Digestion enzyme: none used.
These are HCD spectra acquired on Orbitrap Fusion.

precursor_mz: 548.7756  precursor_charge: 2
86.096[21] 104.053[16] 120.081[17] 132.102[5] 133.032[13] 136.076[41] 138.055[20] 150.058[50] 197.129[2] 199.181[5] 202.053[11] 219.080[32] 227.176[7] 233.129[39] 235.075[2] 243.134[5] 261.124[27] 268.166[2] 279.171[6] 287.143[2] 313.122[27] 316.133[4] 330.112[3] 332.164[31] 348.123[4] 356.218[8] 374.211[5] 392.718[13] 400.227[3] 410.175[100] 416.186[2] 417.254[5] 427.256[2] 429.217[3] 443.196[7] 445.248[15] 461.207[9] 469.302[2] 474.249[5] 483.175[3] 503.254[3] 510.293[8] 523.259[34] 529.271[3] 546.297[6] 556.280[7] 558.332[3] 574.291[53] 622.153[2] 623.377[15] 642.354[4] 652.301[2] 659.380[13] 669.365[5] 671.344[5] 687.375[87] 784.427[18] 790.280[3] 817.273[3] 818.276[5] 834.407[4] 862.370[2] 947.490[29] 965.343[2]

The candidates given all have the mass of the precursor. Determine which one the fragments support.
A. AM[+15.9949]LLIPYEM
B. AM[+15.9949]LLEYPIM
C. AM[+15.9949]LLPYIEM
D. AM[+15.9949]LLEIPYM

AM[+15.9949]LLEIPYM, option D. Match counts for b and y ions: 7 for A, 9 for B, 6 for C and 12 for D.

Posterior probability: 0.99
Interpreted peaks: 86.096 -> immonium L/I; 104.053 -> immonium M; 136.076 -> immonium Y; 150.058 -> y1; 199.181 -> internal LL-CO; 219.080 -> b2; 227.176 -> internal LL; 233.129 -> internal PY-CO; 243.134 -> internal LE; 261.124 -> internal PY; 268.166 -> b3-CH4SO; 313.122 -> y2; 332.164 -> b3; 356.218 -> internal LLE; 374.211 -> internal M[+15.9949]LL; 410.175 -> y3; 417.254 -> a4; 445.248 -> b4; 469.302 -> internal LLEI; 503.254 -> internal M[+15.9949]LLE; 510.293 -> b5-CH4SO; 523.259 -> y4; 546.297 -> a5; 556.280 -> b5-H2O; 574.291 -> b5; 623.377 -> b6-CH4SO; 652.301 -> y5; 659.380 -> a6; 669.365 -> b6-H2O; 687.375 -> b6; 784.427 -> b7; 947.490 -> b8